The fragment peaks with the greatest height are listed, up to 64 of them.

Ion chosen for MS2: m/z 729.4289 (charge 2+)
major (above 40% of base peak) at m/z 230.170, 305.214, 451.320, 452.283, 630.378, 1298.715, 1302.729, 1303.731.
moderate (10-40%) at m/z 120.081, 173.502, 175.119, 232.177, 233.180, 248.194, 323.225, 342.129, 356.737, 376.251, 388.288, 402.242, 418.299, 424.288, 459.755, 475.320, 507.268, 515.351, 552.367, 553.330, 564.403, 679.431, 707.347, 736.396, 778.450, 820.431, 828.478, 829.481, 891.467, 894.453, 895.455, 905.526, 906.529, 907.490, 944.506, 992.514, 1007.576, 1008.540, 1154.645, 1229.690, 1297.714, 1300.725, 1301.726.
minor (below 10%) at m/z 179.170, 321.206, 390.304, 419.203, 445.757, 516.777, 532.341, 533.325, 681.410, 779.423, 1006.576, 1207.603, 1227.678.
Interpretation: (tmtpro)-FTPEDLK(tmtpro) (95%)
Modified residues: a TMTpro tag on the N-terminus and a TMTpro tag on K7
Chemical formula: C55[13C]14H110N10[15N]4O19
Precursor mass error: +0.7 ppm
Intensity explained: 28%
Cleavages seen: 5 of 6
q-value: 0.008
Protein: Centrosomal protein of 41 kDa (Cep41, Q4KM37)
Protein's organism: Rattus norvegicus
Precursor neutral mass: 1456.843 Da
Order not fixed by the main ion series: P3-E4
Peak annotations:
120.081 imm F
305.214 whole tag
342.129 int PED
424.288 a1
451.320 y1
452.283 b1
553.330 b2
564.403 y2
679.431 y3
779.423 b4
894.453 b5
905.526 y5
1006.576 y6

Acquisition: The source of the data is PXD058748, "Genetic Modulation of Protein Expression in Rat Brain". Sample source (organism): Rattus norvegicus. Conditions of this sample: material: whole brain. Digest: trypsin. Data were collected with HCD fragmentation on Orbitrap Fusion.